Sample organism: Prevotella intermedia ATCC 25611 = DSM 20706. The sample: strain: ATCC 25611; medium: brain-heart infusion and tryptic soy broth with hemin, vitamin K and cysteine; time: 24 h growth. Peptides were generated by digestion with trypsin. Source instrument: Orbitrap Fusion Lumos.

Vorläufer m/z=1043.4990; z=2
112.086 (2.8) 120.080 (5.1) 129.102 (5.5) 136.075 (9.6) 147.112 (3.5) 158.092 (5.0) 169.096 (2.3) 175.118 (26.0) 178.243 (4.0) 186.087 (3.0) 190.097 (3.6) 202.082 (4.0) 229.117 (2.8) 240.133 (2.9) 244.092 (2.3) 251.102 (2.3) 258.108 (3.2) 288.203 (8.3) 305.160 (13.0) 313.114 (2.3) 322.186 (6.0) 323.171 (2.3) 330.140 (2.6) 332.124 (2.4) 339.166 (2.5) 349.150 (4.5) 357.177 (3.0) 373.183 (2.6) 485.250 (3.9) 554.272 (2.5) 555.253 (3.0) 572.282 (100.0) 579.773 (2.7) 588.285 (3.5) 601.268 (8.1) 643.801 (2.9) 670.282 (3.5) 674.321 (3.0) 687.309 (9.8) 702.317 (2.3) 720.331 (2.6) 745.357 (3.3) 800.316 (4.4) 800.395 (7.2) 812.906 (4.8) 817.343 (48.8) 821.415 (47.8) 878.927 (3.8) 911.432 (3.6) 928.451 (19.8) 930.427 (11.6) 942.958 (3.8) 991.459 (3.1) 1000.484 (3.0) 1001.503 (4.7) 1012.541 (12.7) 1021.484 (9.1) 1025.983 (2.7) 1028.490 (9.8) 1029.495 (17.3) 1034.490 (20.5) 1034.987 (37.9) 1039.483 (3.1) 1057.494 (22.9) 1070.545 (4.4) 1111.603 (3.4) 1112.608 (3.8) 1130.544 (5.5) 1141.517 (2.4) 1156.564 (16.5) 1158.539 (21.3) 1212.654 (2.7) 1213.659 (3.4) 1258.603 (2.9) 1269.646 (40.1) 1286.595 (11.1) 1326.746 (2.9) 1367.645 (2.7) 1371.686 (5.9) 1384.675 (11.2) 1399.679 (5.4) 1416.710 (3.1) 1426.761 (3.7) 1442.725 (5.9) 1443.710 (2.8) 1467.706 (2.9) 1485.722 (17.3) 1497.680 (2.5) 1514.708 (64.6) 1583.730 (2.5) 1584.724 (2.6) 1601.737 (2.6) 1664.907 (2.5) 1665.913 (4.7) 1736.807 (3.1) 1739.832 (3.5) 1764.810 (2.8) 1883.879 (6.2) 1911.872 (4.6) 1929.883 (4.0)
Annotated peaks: 112.086 (imm(R-17)); 120.080 (imm(F)); 136.075 (imm(Y)); 158.092 (y1-17); 175.118 (y1); 202.082 (b2); 229.117 (int. DL); 244.092 (int. QD); 251.102 (int. SY); 258.108 (int. EQ); 305.160 (y2-17); 313.114 (b3-17); 322.186 (y2); 330.140 (b3); 339.166 (int. VEQ-18); 357.177 (int. VEQ); 373.183 (int. DRT); 485.250 (y3); 554.272 (y4-18); 555.253 (y4-17); 572.282 (y4); 579.773 (b10(2+)); 601.268 (b5); 643.801 (b11(2+)); 670.282 (y5-17); 674.321 (a6); 687.309 (y5); 702.317 (b6); 800.316 (b7-17); 800.395 (y6); 812.906 (y13-17(2+)); 817.343 (b7); 821.415 (y13(2+)); 878.927 (y14(2+)); 911.432 (y7-17); 928.451 (y7); 930.427 (b8); 942.958 (y15(2+)); 991.459 (y16-17(2+)); 1001.503 (a9); 1029.495 (b9); 1034.490 (p-18(2+)); 1034.987 (p-17(2+)); 1039.483 (y8-18); 1057.494 (y8); 1130.544 (a10); 1141.517 (b10-17); 1156.564 (y9); 1158.539 (b10); 1258.603 (a11); 1269.646 (y10); 1286.595 (b11); 1367.645 (y11-17); 1371.686 (a12); 1384.675 (y11); 1399.679 (b12); 1467.706 (y12-18); 1485.722 (y12); 1497.680 (b13-17); 1514.708 (b13); 1583.730 (b14-18); 1584.724 (b14-17); 1601.737 (b14); 1736.807 (a15); 1739.832 (y14-17); 1764.810 (b15); 1883.879 (a16); 1911.872 (b16)
Peptide: SNQDRTDLVEQIDSYFR
Match confidence: 99%
Modified residues: none
Precursor mass error: +3.4 ppm
Cleavages seen: 15 of 16
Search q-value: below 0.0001
Neutral mass: 2084.983 Da
Stretches of unproven order: S1-N2
Apparently also in the isolation window: QGYAPAATITVPAEAAAVDLR, 2+, precursor 1043.05. Ions: 186.087 (b2); 288.203 (y2); 349.150 (b3); 1012.541 (y10); 1111.603 (y11); 1212.654 (y12); 1665.913 (y17)